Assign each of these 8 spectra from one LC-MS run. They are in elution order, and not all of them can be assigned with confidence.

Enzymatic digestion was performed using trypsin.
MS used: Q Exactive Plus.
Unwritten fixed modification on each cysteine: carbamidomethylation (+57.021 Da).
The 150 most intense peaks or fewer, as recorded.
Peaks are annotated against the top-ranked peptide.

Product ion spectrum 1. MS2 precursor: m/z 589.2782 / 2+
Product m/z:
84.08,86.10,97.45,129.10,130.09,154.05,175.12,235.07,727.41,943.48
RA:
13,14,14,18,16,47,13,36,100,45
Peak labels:
m/z 175.12: y1
m/z 727.41: y6
m/z 943.48: y8
m/z 235.07: b2
m/z 86.10: imm L/I
Best hit: SM(ox)SEPEVINR
Probability correct: 0.90

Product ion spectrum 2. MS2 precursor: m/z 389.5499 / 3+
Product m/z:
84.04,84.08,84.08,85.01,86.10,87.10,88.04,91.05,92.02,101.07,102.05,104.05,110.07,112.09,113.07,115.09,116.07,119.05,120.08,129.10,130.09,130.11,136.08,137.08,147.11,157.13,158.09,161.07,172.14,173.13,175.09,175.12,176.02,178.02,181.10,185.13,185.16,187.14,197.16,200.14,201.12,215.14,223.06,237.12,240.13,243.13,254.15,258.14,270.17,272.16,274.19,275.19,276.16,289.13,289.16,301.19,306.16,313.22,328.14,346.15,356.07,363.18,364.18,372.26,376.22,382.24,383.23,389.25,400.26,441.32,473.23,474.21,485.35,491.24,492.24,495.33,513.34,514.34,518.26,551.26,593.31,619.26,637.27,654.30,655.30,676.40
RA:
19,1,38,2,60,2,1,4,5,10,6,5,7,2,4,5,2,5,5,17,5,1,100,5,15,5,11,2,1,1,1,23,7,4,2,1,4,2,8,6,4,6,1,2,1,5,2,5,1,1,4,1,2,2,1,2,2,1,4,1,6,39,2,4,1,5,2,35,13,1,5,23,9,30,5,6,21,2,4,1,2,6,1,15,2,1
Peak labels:
m/z 175.12: y1
m/z 306.16: y2
m/z 363.18: y3
m/z 491.24: y4
m/z 654.30: y5
m/z 200.14: b2
m/z 301.19: b3
m/z 400.26: b4
m/z 513.34: b5
m/z 676.40: b6
m/z 158.09: y1-NH3
m/z 289.13: y2-NH3
m/z 346.15: y3-NH3
m/z 473.23: y4-H2O
m/z 474.21: y4-NH3
m/z 382.24: b4-H2O
m/z 495.33: b5-H2O
m/z 172.14: a2
m/z 372.26: a4
m/z 485.35: a5
m/z 173.13: int. TV-CO
m/z 201.12: int. TV
m/z 254.15: int. ATV-H2O
m/z 272.16: int. ATV
m/z 84.04: imm Q-NH3
m/z 84.08: imm K-NH3
m/z 86.10: imm L/I
m/z 101.07: imm Q
m/z 104.05: imm M
m/z 112.09: imm R-NH3
m/z 136.08: imm Y
m/z 87.10: imm L/I M+1
m/z 137.08: imm Y M+1
m/z 364.18: y3 M+1
m/z 492.24: y4 M+1
m/z 514.34: b5 M+1
m/z 655.30: y5 M+1
Best hit: KATVLYQGMR
Probability correct: 0.99

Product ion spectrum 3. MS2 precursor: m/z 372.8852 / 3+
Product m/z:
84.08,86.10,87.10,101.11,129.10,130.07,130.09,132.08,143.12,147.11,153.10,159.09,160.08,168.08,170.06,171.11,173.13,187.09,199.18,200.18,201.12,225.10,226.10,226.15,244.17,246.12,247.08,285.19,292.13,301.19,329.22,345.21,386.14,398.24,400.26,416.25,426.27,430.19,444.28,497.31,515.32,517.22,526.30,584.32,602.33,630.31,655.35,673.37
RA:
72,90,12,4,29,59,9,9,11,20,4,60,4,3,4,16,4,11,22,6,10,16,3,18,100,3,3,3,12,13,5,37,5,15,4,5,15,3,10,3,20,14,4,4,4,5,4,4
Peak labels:
m/z 147.11: y1
m/z 244.17: y2
m/z 345.21: y3
m/z 444.28: y4
m/z 515.32: y5
m/z 329.22: b3
m/z 416.25: b4
m/z 602.33: b5
m/z 673.37: b6
m/z 129.10: y1-H2O
m/z 130.09: y1-NH3
m/z 226.15: y2-H2O
m/z 426.27: y4-H2O
m/z 497.31: y5-H2O
m/z 398.24: b4-H2O
m/z 584.32: b5-H2O
m/z 655.35: b6-H2O
m/z 101.11: a1
m/z 143.12: int. AV-CO
m/z 171.11: int. AV
m/z 173.13: int. TV-CO
m/z 201.12: int. TV
m/z 84.08: imm K-NH3
m/z 159.09: imm W
Best hit: KTVSWAVTPK
Probability correct: 0.99

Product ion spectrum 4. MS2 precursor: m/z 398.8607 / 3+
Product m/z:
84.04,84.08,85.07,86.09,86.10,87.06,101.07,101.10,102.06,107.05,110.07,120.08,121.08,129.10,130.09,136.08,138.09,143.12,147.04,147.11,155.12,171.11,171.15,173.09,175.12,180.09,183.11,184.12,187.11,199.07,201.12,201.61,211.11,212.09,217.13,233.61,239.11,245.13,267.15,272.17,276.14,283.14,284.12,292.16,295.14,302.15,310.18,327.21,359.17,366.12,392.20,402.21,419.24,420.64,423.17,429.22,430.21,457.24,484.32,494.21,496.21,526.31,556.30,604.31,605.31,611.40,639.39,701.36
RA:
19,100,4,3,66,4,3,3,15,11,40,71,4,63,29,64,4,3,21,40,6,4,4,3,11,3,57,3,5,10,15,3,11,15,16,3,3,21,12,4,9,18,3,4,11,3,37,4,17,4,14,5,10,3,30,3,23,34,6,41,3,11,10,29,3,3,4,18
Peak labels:
m/z 147.11: y1
m/z 310.18: y2
m/z 457.24: y3
m/z 604.31: y4
m/z 701.36: y5
m/z 276.14: b2
m/z 423.17: b3
m/z 212.09: b3++
m/z 494.21: b4
m/z 129.10: y1-H2O
m/z 130.09: y1-NH3
m/z 292.16: y2-H2O
m/z 359.17: b3-CH4SO
m/z 430.21: b4-CH4SO
m/z 366.12: int. M(ox)M(ox)A
m/z 392.20: int. PFF
m/z 84.08: imm K-NH3
m/z 120.08: imm F
m/z 136.08: imm Y
m/z 121.08: imm F M+1
m/z 605.31: y4 M+1
Best hit: KM(ox)M(ox)APFFYK
Probability correct: 0.99

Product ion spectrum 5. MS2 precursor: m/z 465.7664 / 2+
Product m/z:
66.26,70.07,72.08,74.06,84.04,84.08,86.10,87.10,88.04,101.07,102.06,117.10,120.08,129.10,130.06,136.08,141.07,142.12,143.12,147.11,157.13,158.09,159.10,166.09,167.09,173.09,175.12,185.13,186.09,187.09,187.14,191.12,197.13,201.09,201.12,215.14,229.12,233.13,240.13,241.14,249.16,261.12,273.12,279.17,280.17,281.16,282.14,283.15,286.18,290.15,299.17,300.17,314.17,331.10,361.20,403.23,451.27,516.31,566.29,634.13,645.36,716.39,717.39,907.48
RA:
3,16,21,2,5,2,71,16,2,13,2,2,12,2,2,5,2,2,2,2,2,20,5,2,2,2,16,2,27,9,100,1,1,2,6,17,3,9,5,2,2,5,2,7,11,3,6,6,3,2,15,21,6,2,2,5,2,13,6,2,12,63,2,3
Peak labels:
m/z 175.12: y1
m/z 290.15: y2
m/z 403.23: y3
m/z 516.31: y4
m/z 645.36: y5
m/z 716.39: y6
m/z 215.14: b2
m/z 286.18: b3
m/z 158.09: y1-NH3
m/z 273.12: y2-NH3
m/z 197.13: b2-H2O
m/z 74.06: a1
m/z 187.14: a2
m/z 157.13: int. IA-CO
m/z 173.09: int. AE-CO
m/z 185.13: int. IA
m/z 201.09: int. AE
m/z 201.12: int. ID-CO
m/z 229.12: int. ID
m/z 314.17: int. IAE
m/z 84.04: imm E-H2O
m/z 86.10: imm L/I
m/z 88.04: imm D
m/z 102.06: imm E
m/z 87.10: imm L/I M+1
m/z 159.10: y1-NH3 M+1
m/z 717.39: y6 M+1
Best hit: TIAEIIDR
Probability correct: 0.99

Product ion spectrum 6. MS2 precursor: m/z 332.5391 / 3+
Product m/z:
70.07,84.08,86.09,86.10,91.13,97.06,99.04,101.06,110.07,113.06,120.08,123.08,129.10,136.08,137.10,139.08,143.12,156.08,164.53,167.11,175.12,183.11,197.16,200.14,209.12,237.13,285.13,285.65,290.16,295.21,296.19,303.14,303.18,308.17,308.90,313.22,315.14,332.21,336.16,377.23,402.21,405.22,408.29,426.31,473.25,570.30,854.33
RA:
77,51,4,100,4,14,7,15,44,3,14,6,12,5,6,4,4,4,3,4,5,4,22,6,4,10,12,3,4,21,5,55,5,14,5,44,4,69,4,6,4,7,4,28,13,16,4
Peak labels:
m/z 175.12: y1
m/z 570.30: y4
m/z 285.65: y4++
m/z 426.31: b4
m/z 405.22: y3-H2O
m/z 408.29: b4-H2O
m/z 84.08: imm K-NH3
m/z 120.08: imm F
Best hit: KVVVFFTR
Probability correct: 0.75
Other candidates: other (0.25)

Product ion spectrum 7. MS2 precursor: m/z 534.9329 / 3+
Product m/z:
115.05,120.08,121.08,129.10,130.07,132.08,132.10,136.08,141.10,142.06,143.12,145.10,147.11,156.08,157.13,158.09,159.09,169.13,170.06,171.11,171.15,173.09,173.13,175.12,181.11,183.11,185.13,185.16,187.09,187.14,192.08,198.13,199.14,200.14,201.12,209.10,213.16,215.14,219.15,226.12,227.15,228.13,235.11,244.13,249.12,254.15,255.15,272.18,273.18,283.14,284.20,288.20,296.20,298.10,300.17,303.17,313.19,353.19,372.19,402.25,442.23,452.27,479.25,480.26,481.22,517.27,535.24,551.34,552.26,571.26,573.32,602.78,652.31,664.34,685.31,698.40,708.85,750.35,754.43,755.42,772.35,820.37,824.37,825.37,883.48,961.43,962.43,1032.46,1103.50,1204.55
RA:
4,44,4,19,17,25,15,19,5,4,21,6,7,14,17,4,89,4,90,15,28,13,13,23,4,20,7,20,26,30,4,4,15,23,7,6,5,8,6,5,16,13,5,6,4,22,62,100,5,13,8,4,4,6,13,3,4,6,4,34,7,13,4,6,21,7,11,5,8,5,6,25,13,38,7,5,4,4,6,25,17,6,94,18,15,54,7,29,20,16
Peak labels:
m/z 175.12: y1
m/z 288.20: y2
m/z 402.25: y3
m/z 517.27: y4
m/z 664.34: y5
m/z 824.37: y6
m/z 961.43: y7
m/z 481.22: y7++
m/z 1032.46: y8
m/z 1103.50: y9
m/z 552.26: y9++
m/z 1204.55: y10
m/z 602.78: y10++
m/z 652.31: y11++
m/z 708.85: y12++
m/z 300.17: b2
m/z 158.09: y1-NH3
m/z 272.18: a2
m/z 145.10: int. TA-CO
m/z 173.09: int. TA
m/z 173.13: int. VT-CO
m/z 181.11: int. AH-CO
m/z 183.11: int. VT-H2O
m/z 185.16: int. IV-CO
m/z 201.12: int. VT
m/z 209.10: int. AH
m/z 213.16: int. IV
m/z 226.12: int. TAA-H2O
m/z 228.13: int. NI
m/z 244.13: int. TAA
m/z 298.10: int. HC
m/z 120.08: imm F
m/z 159.09: imm W
m/z 121.08: imm F M+1
m/z 273.18: a2 M+1
m/z 825.37: y6 M+1
m/z 962.43: y7 M+1
Best hit: WIVTAAHCFDNIR
Probability correct: 0.99

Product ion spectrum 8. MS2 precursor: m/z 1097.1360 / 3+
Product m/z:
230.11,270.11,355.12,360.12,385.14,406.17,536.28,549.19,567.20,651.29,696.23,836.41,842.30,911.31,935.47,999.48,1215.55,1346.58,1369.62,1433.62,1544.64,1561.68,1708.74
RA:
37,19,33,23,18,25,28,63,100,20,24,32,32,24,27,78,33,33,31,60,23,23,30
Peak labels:
m/z 536.28: y4
m/z 651.29: y5
m/z 836.41: y7
m/z 999.48: y8
m/z 1215.55: y10
m/z 1346.58: y11
m/z 1433.62: y12
m/z 1561.68: y13
m/z 1708.74: y14
m/z 355.12: b4
m/z 567.20: b6
m/z 842.30: b8
m/z 935.47: y8-CH4SO
m/z 1369.62: y12-CH4SO
m/z 1544.64: y13-NH3
m/z 549.19: b6-H2O
m/z 696.23: b7-H2O
m/z 911.31: b9-H2O
m/z 270.11: a3
m/z 230.11: int. TQ
m/z 360.12: int. PDM(ox)
m/z 385.14: int. DGPD
Best hit: (pyro)-QADGPDM(ox)QSLFTQYFQSMTDYGKDLM(ox)EK
Probability correct: 0.90